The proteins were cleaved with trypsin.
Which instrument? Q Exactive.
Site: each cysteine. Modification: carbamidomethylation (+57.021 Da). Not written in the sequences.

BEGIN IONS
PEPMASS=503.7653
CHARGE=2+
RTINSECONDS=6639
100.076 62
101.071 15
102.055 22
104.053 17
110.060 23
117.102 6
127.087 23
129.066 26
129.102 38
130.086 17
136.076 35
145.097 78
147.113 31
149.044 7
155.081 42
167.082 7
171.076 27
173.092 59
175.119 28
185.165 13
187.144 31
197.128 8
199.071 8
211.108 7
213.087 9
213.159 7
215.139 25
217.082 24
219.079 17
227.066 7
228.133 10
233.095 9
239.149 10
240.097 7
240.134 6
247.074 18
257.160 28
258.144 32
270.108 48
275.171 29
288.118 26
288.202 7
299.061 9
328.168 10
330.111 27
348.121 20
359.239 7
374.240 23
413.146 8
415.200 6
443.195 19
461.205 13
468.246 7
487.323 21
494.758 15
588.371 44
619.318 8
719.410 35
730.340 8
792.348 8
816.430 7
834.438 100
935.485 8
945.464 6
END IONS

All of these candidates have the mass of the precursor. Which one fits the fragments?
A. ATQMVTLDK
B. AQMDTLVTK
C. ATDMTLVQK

Selected: C, ATDMTLVQK.

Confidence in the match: 99%
Matched peaks: 101.071 [immonium Q], 104.053 [immonium M], 129.102 [y1-H2O], 130.086 [y1-NH3], 145.097 [a2], 147.113 [y1], 155.081 [b2-H2O], 173.092 [b2], 185.165 [internal-LV-CO], 187.144 [internal-TL-CO], 197.128 [internal-TL-H2O], 199.071 [internal-TD-H2O], 213.159 [internal-LV], 215.139 [internal-TL], 217.082 [internal-TD], 219.079 [internal-DM-CO], 228.133 [internal-VQ], 233.095 [internal-MT], 247.074 [internal-DM], 257.160 [y2-H2O], 258.144 [y2-NH3], 270.108 [b3-H2O], 275.171 [y2], 288.118 [b3], 330.111 [internal-TDM-H2O], 348.121 [internal-TDM], 374.240 [y3], 461.205 [internal-DMTL], 468.246 [y8++], 487.323 [y4], 494.758 [precursor-H2O++], 588.371 [y5], 719.410 [y6], 816.430 [y7-H2O], 834.438 [y7], 935.485 [y8]